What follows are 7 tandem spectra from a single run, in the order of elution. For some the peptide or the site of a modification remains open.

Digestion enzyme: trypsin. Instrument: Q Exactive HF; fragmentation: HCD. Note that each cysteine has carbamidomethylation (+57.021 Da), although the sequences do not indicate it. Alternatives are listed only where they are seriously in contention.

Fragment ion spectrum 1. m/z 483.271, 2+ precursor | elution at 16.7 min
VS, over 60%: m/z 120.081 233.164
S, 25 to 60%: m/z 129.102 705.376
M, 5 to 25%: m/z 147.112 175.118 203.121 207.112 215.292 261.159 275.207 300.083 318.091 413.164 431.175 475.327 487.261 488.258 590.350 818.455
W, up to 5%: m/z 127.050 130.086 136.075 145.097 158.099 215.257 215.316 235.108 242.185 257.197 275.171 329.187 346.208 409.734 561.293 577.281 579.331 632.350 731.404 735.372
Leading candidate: FIDDSLKK
Certainty: very strong
Mods: none
Theoretical neutral mass: 964.5229 Da
Ions assigned:
ion	m/z
Imm-F	120.081
a2	233.164
y6	705.376
y1-H2O	129.102
y7	818.455
y2	275.207
DDS internal	318.091
y1	147.112
y5	590.350
b2	261.159
y4	475.327
IDDS internal	431.175
DDS-H2O internal	300.083
y1-NH3	130.086
y7²⁺	409.734
LK internal	242.185
y2-H2O	257.197

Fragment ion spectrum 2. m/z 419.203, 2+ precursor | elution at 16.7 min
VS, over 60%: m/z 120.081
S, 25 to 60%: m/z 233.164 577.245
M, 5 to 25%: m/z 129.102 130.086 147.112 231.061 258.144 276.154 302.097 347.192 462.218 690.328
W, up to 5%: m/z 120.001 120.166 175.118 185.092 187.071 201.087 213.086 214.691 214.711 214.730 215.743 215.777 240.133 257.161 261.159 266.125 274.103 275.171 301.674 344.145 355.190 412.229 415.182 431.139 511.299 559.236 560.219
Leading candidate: FLDDAEK
Certainty: very strong
Mods: none
Theoretical neutral mass: 836.3916 Da
Ions assigned:
ion	m/z
Imm-F	120.081
a2	233.164
y5	577.245
y6	690.328
y1	147.112
y3	347.192
y2-H2O	258.144
y1-H2O	129.102
y4	462.218
DDA internal	302.097
y2	276.154
DD internal	231.061
y1-NH3	130.086
AE internal	201.087
DDAE internal	431.139
b2	261.159
LDD internal	344.145
LDDA internal	415.182
y5-H2O	559.236
DA internal	187.071
y5-NH3	560.219

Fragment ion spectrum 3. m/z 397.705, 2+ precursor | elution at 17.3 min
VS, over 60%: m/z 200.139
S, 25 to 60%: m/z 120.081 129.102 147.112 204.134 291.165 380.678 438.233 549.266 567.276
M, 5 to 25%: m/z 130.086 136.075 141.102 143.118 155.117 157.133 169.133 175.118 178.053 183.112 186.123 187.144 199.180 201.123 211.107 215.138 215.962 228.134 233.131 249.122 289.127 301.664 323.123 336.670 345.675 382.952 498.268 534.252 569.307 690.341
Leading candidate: NIEFSGK
Certainty: very strong
Mods: none
Theoretical neutral mass: 793.3970 Da
Ions assigned:
ion	m/z
a2	200.139
y5	567.276
y3	291.165
y1-H2O	129.102
Imm-F	120.081
y2	204.134
y4	438.233
y5-H2O	549.266
y1	147.112
y1-NH3	130.086
b2	228.134
b2-NH3	211.107
y2-H2O	186.123

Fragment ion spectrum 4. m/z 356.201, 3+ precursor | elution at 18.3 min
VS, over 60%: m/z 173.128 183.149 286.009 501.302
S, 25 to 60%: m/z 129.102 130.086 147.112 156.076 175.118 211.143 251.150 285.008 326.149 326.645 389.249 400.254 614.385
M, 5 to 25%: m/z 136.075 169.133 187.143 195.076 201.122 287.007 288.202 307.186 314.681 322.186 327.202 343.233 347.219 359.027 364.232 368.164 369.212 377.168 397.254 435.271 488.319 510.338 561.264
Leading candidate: KGEYTVTLR
Certainty: strong
Mods: none
Theoretical neutral mass: 1065.5819 Da
Ions assigned:
ion	m/z
y3	389.249
y1	175.118
Imm-Y	136.075
y4	488.319
y2	288.202
b5-H2O	561.264

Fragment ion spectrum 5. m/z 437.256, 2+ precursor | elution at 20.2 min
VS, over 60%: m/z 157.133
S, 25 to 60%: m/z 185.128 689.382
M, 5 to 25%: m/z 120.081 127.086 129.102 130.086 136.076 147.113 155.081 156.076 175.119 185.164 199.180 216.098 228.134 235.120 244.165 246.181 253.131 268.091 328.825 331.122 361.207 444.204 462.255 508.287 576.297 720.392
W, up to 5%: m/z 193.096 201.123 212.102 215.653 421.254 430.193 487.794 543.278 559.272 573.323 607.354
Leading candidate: AILNTDVK
Certainty: very strong
Mods: none
Theoretical neutral mass: 872.4967 Da
Ions assigned:
ion	m/z
a2	157.133
y6	689.382
b2	185.128
y2	246.181
y5	576.297
y1	147.113
y1-H2O	129.102
LN internal	228.134
y4	462.255
NT internal	216.098
y1-NH3	130.086
y3	361.207
NTD internal	331.122
NTDV internal	430.193
y5-NH3	559.272

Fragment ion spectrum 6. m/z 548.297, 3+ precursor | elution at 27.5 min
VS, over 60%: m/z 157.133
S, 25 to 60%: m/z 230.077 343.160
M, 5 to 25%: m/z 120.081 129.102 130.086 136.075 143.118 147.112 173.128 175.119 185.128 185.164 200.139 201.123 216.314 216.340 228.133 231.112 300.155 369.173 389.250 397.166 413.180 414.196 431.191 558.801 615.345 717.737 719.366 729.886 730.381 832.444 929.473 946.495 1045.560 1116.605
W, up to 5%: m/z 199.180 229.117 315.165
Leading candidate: AIDNLAVNLSNENKK
Certainty: very strong
Mods: none
Theoretical neutral mass: 1641.8686 Da
Ions assigned:
ion	m/z
a2	157.133
DN internal	230.077
IDN internal	343.160
y8	946.495
b2	185.128
b4	414.196
y1-H2O	129.102
y6	719.366
y9	1045.560
y10	1116.605
y1	147.112
y11²⁺	615.345
NL-CO internal	200.139
y13²⁺ isotope	730.381
NL internal	228.133
y7	832.444
y13²⁺	729.886
LS internal	201.123
y3	389.250
b3	300.155
y8-NH3	929.473
y1-NH3	130.086
y10²⁺	558.801
LS-CO internal	173.128
ID internal	229.117
NLS internal	315.165

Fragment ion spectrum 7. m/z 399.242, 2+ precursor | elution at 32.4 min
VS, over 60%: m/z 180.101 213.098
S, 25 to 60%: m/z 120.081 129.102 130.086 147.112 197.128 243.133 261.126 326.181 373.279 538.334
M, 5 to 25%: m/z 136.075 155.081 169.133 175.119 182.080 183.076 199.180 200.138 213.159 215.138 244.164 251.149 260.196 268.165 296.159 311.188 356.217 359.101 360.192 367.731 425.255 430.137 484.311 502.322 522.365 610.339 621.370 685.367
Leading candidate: (pyro)-QAIELIK
Certainty: weak
Lower-ranked matches: (pyro)-QALEILK - weak
Ions assigned, taking the likeliest candidate:
ion	m/z
y1	147.112
y1-H2O	129.102
y3	373.279
y1-NH3	130.086
y2	260.196
y4	502.322
a2	155.081
y4-H2O	484.311
b3	296.159
a3	268.165
IEL internal	356.217
b2	183.076